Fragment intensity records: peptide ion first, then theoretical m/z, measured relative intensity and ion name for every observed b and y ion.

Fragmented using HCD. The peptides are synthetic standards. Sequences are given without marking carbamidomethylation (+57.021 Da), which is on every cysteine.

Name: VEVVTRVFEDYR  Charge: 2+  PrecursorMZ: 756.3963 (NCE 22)
175.119 : 20 [y1]; 229.118 : 15 [b2]; 328.187 : 8 [b3]; 338.182 : 1000 [y2]
453.209 : 29 [y3]; 642.341 : 110 [y10^2+]; 1059.583 : 29 [b9]; 1174.610 : 595 [b10]
1337.674 : 13 [b11]

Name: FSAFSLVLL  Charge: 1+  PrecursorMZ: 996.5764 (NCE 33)
235.108 : 548 [b2]; 245.186 : 226 [y2]; 306.145 : 1000 [b3]; 453.213 : 303 [b4]
540.245 : 144 [b5]; 653.329 : 264 [b6]

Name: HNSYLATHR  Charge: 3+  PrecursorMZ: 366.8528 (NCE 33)
175.119 : 1000 [y1]; 252.109 : 407 [b2]; 312.178 : 224 [y2]; 339.141 : 316 [b3]
413.226 : 439 [y3]; 484.263 : 688 [y4]; 502.204 : 229 [b4]; 615.289 : 99 [b5]

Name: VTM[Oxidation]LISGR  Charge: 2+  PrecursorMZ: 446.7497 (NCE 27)
175.119 : 34 [y1]; 201.123 : 308 [b2]; 216.632 : 5 [y4^2+]; 232.140 : 82 [y2]
273.174 : 4 [y5^2+]; 319.172 : 550 [y3]; 346.692 : 302 [y6^2+]; 348.159 : 151 [b3]
397.215 : 629 [y7^2+]; 432.257 : 766 [y4]; 461.243 : 96 [b4]; 545.341 : 1000 [y5]
574.327 : 13 [b5]; 661.359 : 2 [b6]; 692.376 : 631 [y6]; 793.424 : 180 [y7]

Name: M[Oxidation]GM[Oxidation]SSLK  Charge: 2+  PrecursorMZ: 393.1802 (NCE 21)
147.113 : 849 [y1]; 205.064 : 291 [b2]; 260.197 : 142 [y2]; 319.663 : 401 [y6^2+]
347.229 : 166 [y3]; 352.100 : 185 [b3]; 434.261 : 639 [y4]; 581.296 : 294 [y5]
638.318 : 1000 [y6]